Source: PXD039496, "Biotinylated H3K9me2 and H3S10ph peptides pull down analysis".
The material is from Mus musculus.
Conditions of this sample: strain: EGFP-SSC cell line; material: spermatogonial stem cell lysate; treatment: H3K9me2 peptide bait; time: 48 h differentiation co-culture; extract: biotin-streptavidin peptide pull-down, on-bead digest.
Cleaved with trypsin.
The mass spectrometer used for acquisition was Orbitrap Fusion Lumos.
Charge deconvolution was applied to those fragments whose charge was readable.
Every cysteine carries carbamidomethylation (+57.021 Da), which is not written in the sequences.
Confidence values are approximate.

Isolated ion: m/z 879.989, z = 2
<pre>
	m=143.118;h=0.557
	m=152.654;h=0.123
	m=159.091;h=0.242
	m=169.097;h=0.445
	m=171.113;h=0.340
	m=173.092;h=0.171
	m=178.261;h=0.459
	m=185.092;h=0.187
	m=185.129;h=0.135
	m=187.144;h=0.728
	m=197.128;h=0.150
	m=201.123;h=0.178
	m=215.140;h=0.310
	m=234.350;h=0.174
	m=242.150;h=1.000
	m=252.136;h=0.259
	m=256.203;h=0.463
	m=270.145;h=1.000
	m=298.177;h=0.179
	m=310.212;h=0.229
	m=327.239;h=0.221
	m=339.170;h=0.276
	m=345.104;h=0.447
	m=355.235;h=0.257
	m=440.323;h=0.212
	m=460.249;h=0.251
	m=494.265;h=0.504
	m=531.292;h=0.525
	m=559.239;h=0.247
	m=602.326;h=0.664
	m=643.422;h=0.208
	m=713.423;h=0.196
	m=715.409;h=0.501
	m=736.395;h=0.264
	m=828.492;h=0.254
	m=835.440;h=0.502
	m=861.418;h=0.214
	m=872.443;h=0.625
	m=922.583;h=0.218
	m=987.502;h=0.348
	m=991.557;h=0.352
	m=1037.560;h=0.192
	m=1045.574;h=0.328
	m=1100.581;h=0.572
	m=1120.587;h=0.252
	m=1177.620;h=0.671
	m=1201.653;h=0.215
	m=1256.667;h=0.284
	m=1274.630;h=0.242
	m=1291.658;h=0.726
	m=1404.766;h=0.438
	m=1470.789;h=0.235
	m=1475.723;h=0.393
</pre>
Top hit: GLALLNGEYLLAAQQGK, 99%
Intensity explained: 38%
Cleavages seen: 12 of 16
Protein: WD repeat-containing protein 18 (Wdr18, Q4VBE8)
Measured neutral mass: 1757.963 Da
Ion assignments: y(4) at 460.25, y(5) at 531.29, y(6) at 602.33, y(7) at 715.41, y(8) at 828.49, y(9) at 991.56, y(10) at 1120.59, y(11) at 1177.62, y(12) at 1291.66, y(13) at 1404.77, b(2) at 171.11, b(3) at 242.15, b(4) at 355.24, y(12)-NH3 at 1274.63, a(2) at 143.12, a(4) at 327.24